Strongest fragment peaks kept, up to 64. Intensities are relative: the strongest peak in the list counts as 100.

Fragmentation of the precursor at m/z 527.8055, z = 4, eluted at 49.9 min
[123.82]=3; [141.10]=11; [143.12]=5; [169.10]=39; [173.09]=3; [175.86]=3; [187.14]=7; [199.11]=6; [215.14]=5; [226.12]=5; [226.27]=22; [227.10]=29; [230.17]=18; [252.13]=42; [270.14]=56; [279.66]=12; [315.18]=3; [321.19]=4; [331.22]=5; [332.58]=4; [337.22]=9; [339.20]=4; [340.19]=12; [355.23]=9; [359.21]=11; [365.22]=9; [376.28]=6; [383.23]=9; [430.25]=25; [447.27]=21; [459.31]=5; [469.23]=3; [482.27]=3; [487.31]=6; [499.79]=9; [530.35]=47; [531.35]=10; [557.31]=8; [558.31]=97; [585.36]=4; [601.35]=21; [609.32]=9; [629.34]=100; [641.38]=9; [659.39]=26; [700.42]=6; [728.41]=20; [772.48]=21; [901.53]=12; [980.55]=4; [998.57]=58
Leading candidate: [+229.1629]-EAQAVPATLPELEAT[-18.0106]K[+229.1629]
Confidence: probable, 90%
Mods: a TMT 6/10/11-plex tag on the N-terminus, dehydration on T15 and a TMT 6/10/11-plex tag on K16 | Monoisotopic mass: 2107.1931 Da | Error: -0.1 ppm | Matched intensity: 84% | Bond coverage: 12 of 15 | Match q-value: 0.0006 | Source protein: Plectin (PLEC, Q15149) | Position in protein: 1251-1266 | Protein's organism: Homo sapiens | Measured neutral mass: 2107.193 Da
Explained peaks: 141.10: int(PA-CO); 169.10: int(PA); 173.09: int(AT); 187.14: int(TL-CO); 199.11: int(PE-CO); 215.14: int(TL); 227.10: int(PE); 230.17: tag ion; 252.13: int(PAT-H2O); 270.14: int(PAT); 321.19: y4-H2O^2; 331.22: a1; 339.20: int(AVPA); 340.19: int(LPE); 359.21: b1; 376.28: y1; 383.23: int(PATL); 430.25: b2; 459.31: y2; 469.23: int(PELE); 499.79: y7^2; 530.35: y3; 558.31: b3; 601.35: a4; 609.32: int(PATLPE); 629.34: b4; 641.38: y4-H2O; 659.39: y4; 700.42: a5; 728.41: b5; 772.48: y5; 901.53: y6; 980.55: y7-H2O; 998.57: y7

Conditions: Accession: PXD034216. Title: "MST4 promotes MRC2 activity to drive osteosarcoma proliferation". Source species: Homo sapiens. Experimental condition: strain: SaOS-2; material: osteosarcoma cells; tmt mix: MST4 overexpression and empty vector control, three replicates each. The proteins had been digested by trypsin. Peptides were fragmented with HCD and the spectra were recorded on Orbitrap Fusion.